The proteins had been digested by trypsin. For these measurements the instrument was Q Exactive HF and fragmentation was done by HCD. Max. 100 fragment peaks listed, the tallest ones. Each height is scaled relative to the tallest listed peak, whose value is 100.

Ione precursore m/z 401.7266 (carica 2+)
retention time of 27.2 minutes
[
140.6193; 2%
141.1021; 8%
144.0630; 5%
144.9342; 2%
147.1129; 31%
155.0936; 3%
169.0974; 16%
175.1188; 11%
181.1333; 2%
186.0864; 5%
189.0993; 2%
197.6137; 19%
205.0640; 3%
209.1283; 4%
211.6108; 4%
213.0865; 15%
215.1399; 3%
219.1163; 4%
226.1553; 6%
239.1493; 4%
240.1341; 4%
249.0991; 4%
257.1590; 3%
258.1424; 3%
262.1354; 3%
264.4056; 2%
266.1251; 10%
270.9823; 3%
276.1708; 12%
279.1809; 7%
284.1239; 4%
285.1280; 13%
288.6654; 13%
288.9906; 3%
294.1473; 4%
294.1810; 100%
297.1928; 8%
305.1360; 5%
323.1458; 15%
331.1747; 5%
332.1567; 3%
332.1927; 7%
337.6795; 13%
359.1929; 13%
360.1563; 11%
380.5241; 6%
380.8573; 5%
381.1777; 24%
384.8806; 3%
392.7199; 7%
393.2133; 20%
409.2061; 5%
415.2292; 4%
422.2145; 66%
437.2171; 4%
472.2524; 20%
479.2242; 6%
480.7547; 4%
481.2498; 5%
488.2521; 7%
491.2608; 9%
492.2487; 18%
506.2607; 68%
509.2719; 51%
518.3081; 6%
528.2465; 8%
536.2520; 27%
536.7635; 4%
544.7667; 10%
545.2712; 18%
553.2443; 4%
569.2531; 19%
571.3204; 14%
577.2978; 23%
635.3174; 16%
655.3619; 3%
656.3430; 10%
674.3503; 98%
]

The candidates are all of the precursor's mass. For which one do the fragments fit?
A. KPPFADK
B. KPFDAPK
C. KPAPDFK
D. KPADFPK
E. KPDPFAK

Result: C, KPAPDFK.

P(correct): 0.99
Fragment matches: y2 294.1810, y6 674.3503, y4 506.2607, b5 509.2719, y1 147.1129, internal-PAPD 381.1777, y5 577.2978, precursor-17^2+ 393.2133, b5-17 492.2487, internal-PA 169.0974, internal-PD 213.0865, y6^2+ 337.6795, y2-18 276.1708, internal-PDF 360.1563, b6 656.3430, b5-18 491.2608, b3 297.1928, internal-PA-28 141.1021, internal-PAPDF 528.2465, y4-18 488.2521, precursor-18^2+ 392.7199, b3-18 279.1809, b2 226.1553, y3 409.2061, internal-APD 284.1239, b2-17 209.1283